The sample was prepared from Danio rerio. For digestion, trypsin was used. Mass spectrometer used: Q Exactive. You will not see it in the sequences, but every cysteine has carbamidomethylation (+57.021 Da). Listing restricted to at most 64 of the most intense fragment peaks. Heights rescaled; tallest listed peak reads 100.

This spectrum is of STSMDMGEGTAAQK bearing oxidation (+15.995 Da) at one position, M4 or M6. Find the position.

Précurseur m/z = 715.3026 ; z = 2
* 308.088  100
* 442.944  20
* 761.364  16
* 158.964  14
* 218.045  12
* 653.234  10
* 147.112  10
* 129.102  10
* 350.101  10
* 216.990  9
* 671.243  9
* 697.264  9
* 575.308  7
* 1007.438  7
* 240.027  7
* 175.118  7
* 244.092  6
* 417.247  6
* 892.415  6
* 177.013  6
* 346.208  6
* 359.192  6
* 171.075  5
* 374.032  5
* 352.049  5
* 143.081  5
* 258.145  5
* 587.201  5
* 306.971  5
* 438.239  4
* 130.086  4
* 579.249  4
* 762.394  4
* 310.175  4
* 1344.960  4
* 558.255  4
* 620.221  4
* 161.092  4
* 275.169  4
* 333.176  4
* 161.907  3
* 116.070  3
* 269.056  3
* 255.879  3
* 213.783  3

When tested against y(9) at 892.415 and y(10) at 1007.438, the placement at M4 holds and the placement at M6 does not. M4 bears the modification, and the peptide is STSM[Oxidation]DMGEGTAAQK.

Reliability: 99%
Peak labels: 147.11 is y(1), 275.17 is y(2), 346.21 is y(3), 417.25 is y(4), 575.31 is y(6), 761.36 is y(8), 892.42 is y(9), 1007.44 is y(10), 129.10 is y(1)-H2O, 130.09 is y(1)-NH3, 258.15 is y(2)-NH3, 171.08 is b(2)-H2O, 161.09 is a(2), 244.09 is int. GEG, 350.10 is int. SM[Oxidation]D